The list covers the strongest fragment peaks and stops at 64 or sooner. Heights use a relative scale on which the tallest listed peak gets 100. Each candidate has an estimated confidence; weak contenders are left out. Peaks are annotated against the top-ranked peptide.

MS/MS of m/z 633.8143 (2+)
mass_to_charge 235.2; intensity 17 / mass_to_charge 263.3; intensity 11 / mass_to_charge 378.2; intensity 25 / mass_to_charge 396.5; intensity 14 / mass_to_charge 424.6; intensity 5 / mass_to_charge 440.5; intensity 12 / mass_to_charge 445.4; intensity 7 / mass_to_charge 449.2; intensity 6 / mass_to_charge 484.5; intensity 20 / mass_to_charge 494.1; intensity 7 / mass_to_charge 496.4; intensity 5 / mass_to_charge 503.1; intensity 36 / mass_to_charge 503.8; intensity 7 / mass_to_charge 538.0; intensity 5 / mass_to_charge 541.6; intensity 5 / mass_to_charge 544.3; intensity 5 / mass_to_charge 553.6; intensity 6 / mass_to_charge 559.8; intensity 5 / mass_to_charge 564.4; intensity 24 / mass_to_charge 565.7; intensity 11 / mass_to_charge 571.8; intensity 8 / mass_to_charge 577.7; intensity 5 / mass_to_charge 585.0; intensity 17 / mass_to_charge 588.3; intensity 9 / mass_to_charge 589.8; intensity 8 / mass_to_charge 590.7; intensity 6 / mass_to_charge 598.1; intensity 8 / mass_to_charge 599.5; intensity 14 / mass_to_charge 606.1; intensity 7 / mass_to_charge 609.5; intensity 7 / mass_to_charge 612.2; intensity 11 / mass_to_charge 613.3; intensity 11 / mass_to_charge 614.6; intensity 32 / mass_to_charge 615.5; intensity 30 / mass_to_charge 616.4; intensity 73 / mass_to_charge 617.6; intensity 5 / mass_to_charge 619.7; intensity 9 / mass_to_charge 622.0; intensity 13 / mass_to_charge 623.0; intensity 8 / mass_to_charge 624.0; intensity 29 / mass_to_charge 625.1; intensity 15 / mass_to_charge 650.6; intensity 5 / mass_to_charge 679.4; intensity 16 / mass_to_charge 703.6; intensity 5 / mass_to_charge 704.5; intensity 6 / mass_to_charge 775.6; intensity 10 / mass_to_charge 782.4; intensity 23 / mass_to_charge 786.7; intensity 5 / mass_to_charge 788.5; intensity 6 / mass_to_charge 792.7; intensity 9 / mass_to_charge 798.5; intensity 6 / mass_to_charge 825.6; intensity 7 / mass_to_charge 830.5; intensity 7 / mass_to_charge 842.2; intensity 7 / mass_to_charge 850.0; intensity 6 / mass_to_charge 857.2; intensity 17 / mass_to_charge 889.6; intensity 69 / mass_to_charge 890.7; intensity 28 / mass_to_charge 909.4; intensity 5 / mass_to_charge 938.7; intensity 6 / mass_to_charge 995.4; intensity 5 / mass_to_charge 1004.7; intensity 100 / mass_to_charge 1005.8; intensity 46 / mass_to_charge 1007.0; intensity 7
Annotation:
564.4,y6
679.4,y7 +D
889.6,y9 +PI
445.4,y9^2
1004.7,y10 +D
503.1,y10^2
263.3,b2 +YV
378.2,b3 +D
588.3,b5 +PI
775.6,y8-NH3
235.2,a2
890.7,y9 iso1
1005.8,y10 iso1
Call: YVDPIDGSVSSK (fairly confident)
Theoretical neutral mass: 1265.6139 Da; Precursor error: +0.1 ppm; Bond coverage: 4 of 11; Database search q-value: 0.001; Observed mass: 1265.614 Da; Order not fixed by the main ion series: Y1-V2, P4-I5, G7-K12

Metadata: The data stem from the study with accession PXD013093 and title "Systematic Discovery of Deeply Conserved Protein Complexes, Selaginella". The sample was taken from Selaginella moellendorffii. The sample: run type: fraction series; material: green tissue; extract: native protein extract, size exclusion chromatography; fraction: SEC fraction 40. The proteins were cleaved with trypsin. The mass spectrometer was Orbitrap Fusion Lumos. Fragment masses are of low resolution, good to about 0.5 m/z.